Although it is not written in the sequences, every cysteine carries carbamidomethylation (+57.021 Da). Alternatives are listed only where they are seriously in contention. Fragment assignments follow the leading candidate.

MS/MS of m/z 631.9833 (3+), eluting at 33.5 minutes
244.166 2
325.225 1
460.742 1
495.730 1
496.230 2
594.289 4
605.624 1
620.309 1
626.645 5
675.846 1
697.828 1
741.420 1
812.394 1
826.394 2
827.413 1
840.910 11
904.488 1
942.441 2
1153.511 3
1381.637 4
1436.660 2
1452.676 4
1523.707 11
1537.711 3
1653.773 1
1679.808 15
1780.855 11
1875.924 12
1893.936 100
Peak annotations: {"precursor": 1893.936, "y16": 1679.808, "y17": 1780.855, "y14": 1523.707, "y13": 1452.676, "y17+++": 594.289, "y12": 1381.637, "b11": 1153.511, "y2": 244.166, "y7": 741.420, "y8": 904.488}
Proposed peptide: LTGVAAPINDYGAIQQPK and a calcium ion in place of two protons (+37.947 Da), position not fixed by the fragments (low, 40%)

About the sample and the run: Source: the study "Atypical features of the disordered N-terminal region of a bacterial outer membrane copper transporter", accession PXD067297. The sample under study is from Caulobacter vibrioides NA1000. Conditions of this sample: strain: NA1000; medium: PYE. enzyme=trypsin. These spectra were measured on timsTOF Pro.